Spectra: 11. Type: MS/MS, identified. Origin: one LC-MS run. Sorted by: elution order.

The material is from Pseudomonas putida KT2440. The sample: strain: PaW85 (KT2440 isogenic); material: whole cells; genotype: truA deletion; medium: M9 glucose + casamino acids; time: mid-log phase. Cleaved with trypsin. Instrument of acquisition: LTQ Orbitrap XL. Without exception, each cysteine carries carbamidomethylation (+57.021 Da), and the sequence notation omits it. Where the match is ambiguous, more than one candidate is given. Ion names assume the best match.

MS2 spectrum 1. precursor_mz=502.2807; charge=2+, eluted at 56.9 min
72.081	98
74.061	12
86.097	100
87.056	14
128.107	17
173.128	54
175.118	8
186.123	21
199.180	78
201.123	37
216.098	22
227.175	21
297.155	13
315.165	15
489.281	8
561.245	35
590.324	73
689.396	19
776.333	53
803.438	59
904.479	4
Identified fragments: 72.081 [Imm-V], 74.061 [Imm-T], 86.097 [Imm-L/I], 87.056 [Imm-N], 173.128 [a2], 175.118 [y1], 201.123 [b2], 216.098 [int TN], 297.155 [b3-H2O], 315.165 [b3], 489.281 [y4], 590.324 [y5], 689.396 [y6], 803.438 [y7], 904.479 [y8]
Call: VTNVTNLSR
Reliability: 99%
Intensity explained: 70%

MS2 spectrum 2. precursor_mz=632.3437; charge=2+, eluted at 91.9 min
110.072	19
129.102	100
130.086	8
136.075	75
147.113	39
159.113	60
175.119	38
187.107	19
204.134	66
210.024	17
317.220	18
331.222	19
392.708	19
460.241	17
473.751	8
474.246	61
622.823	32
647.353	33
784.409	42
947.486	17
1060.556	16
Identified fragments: 110.072 [Imm-H], 129.102 [y1-H2O], 130.086 [y1-NH3], 136.075 [Imm-Y], 147.113 [y1], 187.107 [y2-NH3], 204.134 [y2], 317.220 [y3], 392.708 [b6^2], 647.353 [b5], 784.409 [b6], 1060.556 [b8]
Call: VYRIDHYLGK
Reliability: 99%
Intensity explained: 63%

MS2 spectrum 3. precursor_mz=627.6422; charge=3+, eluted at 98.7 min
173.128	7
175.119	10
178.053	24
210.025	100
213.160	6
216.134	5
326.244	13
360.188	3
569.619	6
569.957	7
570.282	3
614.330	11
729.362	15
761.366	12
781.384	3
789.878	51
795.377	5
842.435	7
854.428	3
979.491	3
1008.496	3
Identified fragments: 175.119 [y1], 360.188 [b4], 569.619 [y14^3], 569.957 [y14^3 M+1], 614.330 [y4], 729.362 [y5], 761.366 [y12^2], 789.878 [y13^2], 842.435 [y6], 979.491 [y7]
Call: SSKGPSTQEHLDYYLR
Reliability: 90%
Intensity explained: 42%

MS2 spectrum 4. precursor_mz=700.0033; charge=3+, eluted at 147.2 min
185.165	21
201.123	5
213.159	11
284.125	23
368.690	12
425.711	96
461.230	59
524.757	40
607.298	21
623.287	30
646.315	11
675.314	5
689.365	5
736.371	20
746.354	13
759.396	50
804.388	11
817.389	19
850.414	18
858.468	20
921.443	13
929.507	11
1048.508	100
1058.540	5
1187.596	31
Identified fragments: 368.690 [b6^2], 425.711 [b7^2], 461.230 [b8^2], 524.757 [y8^2], 623.287 [b5], 689.365 [y5], 736.371 [b6], 804.388 [y6], 850.414 [b7], 921.443 [b8], 1048.508 [y8]
Call: RHEAELNAEPFDWNLEK
Reliability: 90%
Intensity explained: 62%

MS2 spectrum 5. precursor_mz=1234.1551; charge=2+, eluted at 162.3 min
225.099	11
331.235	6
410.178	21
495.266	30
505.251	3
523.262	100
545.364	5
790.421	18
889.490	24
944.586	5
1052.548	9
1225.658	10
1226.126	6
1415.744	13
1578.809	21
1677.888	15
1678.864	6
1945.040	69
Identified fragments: 225.099 [b2], 331.235 [y3], 410.178 [b4], 495.266 [a5], 505.251 [b5-H2O], 523.262 [b5], 545.364 [y5], 790.421 [b8], 889.490 [b9], 944.586 [y9], 1052.548 [b10], 1415.744 [y14], 1578.809 [y15], 1677.888 [y16], 1945.040 [y19]
Call: HSANIPAVVYGGNQDAQSLTILAK
Reliability: 90%
Intensity explained: 94%

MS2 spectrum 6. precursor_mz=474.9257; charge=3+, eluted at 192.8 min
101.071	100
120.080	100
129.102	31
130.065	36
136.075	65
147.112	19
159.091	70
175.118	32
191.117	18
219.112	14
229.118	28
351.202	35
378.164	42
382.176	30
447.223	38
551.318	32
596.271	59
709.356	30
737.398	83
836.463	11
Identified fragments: 120.080 [Imm-F], 129.102 [y1-H2O], 147.112 [y1], 159.091 [Imm-W], 229.118 [b2], 351.202 [y3], 551.318 [y5], 737.398 [y6], 836.463 [y7]
Call: IDASTVVWTVGFK
Reliability: 99%
Intensity explained: 47%

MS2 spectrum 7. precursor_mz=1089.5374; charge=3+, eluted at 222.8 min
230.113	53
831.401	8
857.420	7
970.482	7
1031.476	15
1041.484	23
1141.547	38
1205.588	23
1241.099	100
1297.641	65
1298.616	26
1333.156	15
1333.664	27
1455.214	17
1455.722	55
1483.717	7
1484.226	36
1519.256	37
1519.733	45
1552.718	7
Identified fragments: 230.113 [b2], 831.401 [y8], 1031.476 [y10], 1041.484 [y19^2], 1141.547 [y21^2], 1205.588 [y22^2], 1241.099 [y23^2], 1297.641 [y24^2], 1333.156 [y25^2], 1333.664 [y25^2 M+1], 1455.214 [y27^2], 1455.722 [y27^2 M+1], 1483.717 [y28^2], 1519.256 [y29^2]
Call: TQAGPFALAQTVTLEELEQAHAEGGNEALDR
Reliability: 90%
Intensity explained: 79%

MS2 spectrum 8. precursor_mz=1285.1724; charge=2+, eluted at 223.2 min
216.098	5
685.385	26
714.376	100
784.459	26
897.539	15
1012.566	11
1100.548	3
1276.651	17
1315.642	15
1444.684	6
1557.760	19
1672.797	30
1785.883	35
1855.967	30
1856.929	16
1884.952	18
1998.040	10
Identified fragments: 216.098 [b2], 685.385 [b6], 714.376 [y6], 784.459 [b7], 897.539 [b8], 1012.566 [b9], 1100.548 [y10], 1276.651 [precursor-NH3^2], 1315.642 [y12], 1444.684 [y13], 1557.760 [y14], 1672.797 [y15], 1785.883 [y16], 1855.967 [b17], 1884.952 [y17], 1998.040 [y18]
Call: TNLDKLVIDLETNGTLDPEEAIR
Reliability: 90%
Intensity explained: 96%

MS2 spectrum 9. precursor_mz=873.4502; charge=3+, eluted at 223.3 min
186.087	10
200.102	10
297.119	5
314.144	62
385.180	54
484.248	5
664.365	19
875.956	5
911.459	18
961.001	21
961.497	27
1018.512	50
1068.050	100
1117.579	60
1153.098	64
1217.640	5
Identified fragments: 186.087 [b2], 200.102 [int AQ], 297.119 [b3-NH3], 314.144 [b3], 385.180 [b4], 484.248 [b5], 664.365 [y5], 875.956 [y14^2], 911.459 [y15^2], 961.001 [y16^2], 961.497 [y16^2 M+1], 1018.512 [y17^2], 1068.050 [y18^2], 1117.579 [y19^2], 1153.098 [y20^2]
Call: NAQAVVDVASWQRPAVFDFLQEK
Reliability: 90%
Intensity explained: 99%

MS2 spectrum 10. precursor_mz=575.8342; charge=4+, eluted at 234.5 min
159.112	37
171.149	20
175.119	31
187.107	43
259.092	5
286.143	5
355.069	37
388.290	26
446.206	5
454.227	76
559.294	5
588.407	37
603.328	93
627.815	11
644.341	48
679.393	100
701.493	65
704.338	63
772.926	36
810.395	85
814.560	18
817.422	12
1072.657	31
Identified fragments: 171.149 [a2], 388.290 [y3], 446.206 [int KGEM], 588.407 [y5], 644.341 [b6], 679.393 [y12^2], 701.493 [y6], 814.560 [y7], 1072.657 [y9]
Call: VVKGEMLSVADVEEILSIKLK
Reliability: 90%
Intensity explained: 39%

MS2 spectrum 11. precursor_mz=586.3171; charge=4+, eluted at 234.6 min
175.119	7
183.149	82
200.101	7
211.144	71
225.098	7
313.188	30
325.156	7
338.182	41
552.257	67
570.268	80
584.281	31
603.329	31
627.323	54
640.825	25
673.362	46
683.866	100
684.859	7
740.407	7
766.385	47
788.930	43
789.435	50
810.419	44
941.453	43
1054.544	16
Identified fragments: 175.119 [y1], 183.149 [int PI-CO], 200.101 [int AQ], 211.144 [int PI], 225.098 [b2], 313.188 [int IAQ], 325.156 [b6-H2O^2], 338.182 [b3], 552.257 [b5-H2O], 570.268 [b5], 627.323 [y12^2], 673.362 [y7], 683.866 [y13^2], 740.407 [y14^2], 766.385 [b7], 788.930 [y15^2], 789.435 [y15^2 M+1], 810.419 [y8], 941.453 [y9], 1054.544 [y10]
Call: SHLMTPVPIIAQIMHAEGIGAR
Reliability: 99%
Intensity explained: 90%